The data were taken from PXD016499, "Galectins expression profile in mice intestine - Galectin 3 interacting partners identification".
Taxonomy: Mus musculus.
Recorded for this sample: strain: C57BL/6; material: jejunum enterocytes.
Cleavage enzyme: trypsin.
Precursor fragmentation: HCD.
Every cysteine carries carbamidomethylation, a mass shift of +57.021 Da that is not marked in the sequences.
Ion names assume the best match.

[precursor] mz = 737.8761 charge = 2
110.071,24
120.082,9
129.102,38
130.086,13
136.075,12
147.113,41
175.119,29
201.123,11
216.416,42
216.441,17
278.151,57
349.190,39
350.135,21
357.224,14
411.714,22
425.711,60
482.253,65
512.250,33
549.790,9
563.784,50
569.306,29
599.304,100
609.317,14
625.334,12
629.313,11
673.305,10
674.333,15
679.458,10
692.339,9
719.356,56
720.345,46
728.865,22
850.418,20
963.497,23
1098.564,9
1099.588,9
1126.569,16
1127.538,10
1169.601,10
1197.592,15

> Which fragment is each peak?
110.071: imm. H | 129.102: y1-H2O+ | 130.086: y1-NH3+ | 136.075: imm. Y | 147.113: y1+ | 201.123: b2+ | 278.151: y2+ | 349.190: y3+ | 357.224: b3+ | 425.711: b8++ | 482.253: b9++ | 512.250: y4+ | 563.784: b10++ | 569.306: b5+ | 599.304: b11++ | 625.334: y5+ | 629.313: y11-NH3++ | 728.865: parent-H2O++ | 850.418: b8+ | 963.497: b9+ | 1098.564: a10+ | 1126.569: b10+ | 1169.601: a11+ | 1197.592: b11+

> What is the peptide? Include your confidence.
VTRPDSGHLYAMK - confident